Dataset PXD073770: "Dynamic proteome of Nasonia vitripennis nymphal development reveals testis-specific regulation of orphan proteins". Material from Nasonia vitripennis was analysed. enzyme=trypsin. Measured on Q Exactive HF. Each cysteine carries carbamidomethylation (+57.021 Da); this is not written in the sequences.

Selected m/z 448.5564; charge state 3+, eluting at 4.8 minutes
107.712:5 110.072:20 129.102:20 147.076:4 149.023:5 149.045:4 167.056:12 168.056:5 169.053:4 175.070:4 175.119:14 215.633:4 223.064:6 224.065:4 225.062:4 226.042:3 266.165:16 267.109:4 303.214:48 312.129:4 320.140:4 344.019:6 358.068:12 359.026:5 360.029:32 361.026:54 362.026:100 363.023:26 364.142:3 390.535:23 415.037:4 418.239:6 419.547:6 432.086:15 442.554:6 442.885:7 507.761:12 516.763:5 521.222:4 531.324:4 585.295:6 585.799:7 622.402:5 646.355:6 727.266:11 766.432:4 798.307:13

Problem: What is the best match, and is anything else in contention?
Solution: SSHEEKDLDKR
Confidence: 0.99

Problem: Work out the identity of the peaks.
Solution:
m/z 303.21: y2
m/z 390.54: y9^3
m/z 110.07: Imm-H
m/z 266.17: y4^2
m/z 175.12: y1
m/z 507.76: y8-18^2
m/z 585.80: y9^2+i
m/z 442.89: precursor-17^3
m/z 646.36: y5
m/z 418.24: y3
m/z 585.30: y9^2
m/z 419.55: y10^3
m/z 442.55: precursor-18^3
m/z 516.76: y8^2
m/z 147.08: a2
m/z 521.22: b9^2
m/z 531.32: y4
m/z 175.07: b2
m/z 312.13: b3